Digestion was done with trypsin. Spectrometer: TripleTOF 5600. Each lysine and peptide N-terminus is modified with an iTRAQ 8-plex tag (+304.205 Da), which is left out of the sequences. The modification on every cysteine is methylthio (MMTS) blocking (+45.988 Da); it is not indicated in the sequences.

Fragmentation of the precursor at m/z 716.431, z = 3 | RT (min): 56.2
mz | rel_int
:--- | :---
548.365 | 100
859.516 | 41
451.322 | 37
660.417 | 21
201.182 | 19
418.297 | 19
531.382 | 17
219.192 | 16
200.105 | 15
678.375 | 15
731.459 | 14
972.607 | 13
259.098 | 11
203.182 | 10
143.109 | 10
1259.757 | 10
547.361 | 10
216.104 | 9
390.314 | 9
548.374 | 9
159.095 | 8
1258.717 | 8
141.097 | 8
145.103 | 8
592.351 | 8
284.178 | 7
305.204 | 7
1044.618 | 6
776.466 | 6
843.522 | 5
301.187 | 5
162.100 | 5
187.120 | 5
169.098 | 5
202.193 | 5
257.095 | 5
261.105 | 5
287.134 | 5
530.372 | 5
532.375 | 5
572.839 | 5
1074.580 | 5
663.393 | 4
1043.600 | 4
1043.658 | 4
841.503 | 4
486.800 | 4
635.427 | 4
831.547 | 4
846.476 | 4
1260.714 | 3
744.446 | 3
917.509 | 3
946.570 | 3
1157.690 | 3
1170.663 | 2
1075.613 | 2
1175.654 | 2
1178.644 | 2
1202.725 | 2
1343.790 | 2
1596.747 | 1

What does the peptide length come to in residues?
15 residues in total.

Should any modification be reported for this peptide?
No, there is none to report.

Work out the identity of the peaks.
mz,ion
451.322,y(1) +K
548.374,y(2) +P
663.393,y(3) +D
946.570,y(6) +GII
744.446,y(12)++
418.297,b(1) +L
531.382,b(2) +L
660.417,b(3) +E
731.459,b(4) +A
859.516,b(5) +Q
972.607,b(6) +I
1043.658,b(7) +A
1258.717,b(10) +TGG
1157.690,y(9)-H2O
841.503,b(5)-H2O
287.134,ATGG internal

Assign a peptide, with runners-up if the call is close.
{"LLEAQIATGGIIDPK": "99%"}

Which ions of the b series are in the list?
b1, b2, b3, b4, b5, b6, b7 and b10.